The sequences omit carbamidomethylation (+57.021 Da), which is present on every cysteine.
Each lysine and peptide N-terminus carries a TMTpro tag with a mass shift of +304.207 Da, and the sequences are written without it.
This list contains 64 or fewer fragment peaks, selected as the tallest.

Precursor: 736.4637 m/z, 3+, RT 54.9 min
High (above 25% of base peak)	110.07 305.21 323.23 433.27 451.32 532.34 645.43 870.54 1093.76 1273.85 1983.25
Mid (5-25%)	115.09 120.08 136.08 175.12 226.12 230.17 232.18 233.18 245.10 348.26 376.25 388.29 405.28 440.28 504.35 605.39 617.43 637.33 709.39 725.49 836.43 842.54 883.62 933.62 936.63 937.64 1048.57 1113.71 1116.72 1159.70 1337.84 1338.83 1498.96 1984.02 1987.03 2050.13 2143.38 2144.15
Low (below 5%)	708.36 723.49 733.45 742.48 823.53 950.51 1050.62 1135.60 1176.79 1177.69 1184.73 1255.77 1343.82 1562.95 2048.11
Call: QVLPQPM[Oxidation]PIKK
Certainty: 99%
Lower-ranked matches: -
Chemical formula: C83[13C]21H178N18[15N]6O24S
Monoisotopic mass: 2206.3693 Da
Bond coverage: 8 of 10
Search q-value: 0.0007
Protein match: Rabphilin-3A (Rph3a, P47709)
Location: 161-171
Protein's organism: Rattus norvegicus
Observed mass: 2206.369 Da
Assigned peaks:
  226.12 int PQ
  245.10 int PM[Oxidation]
  305.21 whole tag
  405.28 a1
  433.27 b1
  451.32 y1
  504.35 a2
  532.34 b2
  617.43 a3
  645.43 b3
  742.48 b4
  842.54 a5
  870.54 b5
  883.62 y2
  1093.76 y4
  1176.79 y5-CH4SO
  1273.85 y6-CH4SO
  1337.84 y6
  1498.96 y8-CH4SO
  1562.95 y8

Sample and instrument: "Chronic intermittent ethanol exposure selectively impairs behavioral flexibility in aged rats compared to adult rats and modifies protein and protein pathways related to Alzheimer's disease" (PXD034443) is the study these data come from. The sample was obtained from Rattus norvegicus. Peptides were produced with trypsin as the protease. Spectra from Q Exactive HF.